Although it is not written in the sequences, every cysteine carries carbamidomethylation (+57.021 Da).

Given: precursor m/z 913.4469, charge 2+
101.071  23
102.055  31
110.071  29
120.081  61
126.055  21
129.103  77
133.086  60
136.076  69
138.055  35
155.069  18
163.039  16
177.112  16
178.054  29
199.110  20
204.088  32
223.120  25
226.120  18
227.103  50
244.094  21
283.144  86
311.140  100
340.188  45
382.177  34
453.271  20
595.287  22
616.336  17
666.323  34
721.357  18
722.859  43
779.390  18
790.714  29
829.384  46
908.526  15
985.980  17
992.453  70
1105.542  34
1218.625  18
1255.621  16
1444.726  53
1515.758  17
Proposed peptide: FYAPELLYYANKYNG
Chance of being right: 0.99
Modified residues: none; Monoisotopic mass: 1824.8723 Da; Precursor mass error: +3.8 ppm; Matched intensity: 63%; Bond coverage: 8 of 14; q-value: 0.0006; Protein's organism: Bos taurus; Measured neutral mass: 1824.879 Da; Residues the ladder does not order: F1-Y2, P4-E5, N11-G15
Peak annotations:
ion	m/z
immonium E	102.055
immonium F	120.081
immonium Y	136.076
PE-CO internal	199.110
PE internal	227.103
a2	283.144
b2	311.140
PEL internal	340.188
b3	382.177
PELL internal	453.271
y5	595.287
PELLY internal	616.336
y6	666.323
b6	721.357
y12^2	722.859
y7	829.384
y8	992.453
y9	1105.542
y10	1218.625
y12	1444.726
y13	1515.758

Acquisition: Biological source: Homo sapiens. Sample conditions: genotype: CPE knockout. Which protease was used? None; the peptides were measured undigested. Instrument = Orbitrap Exploris 480.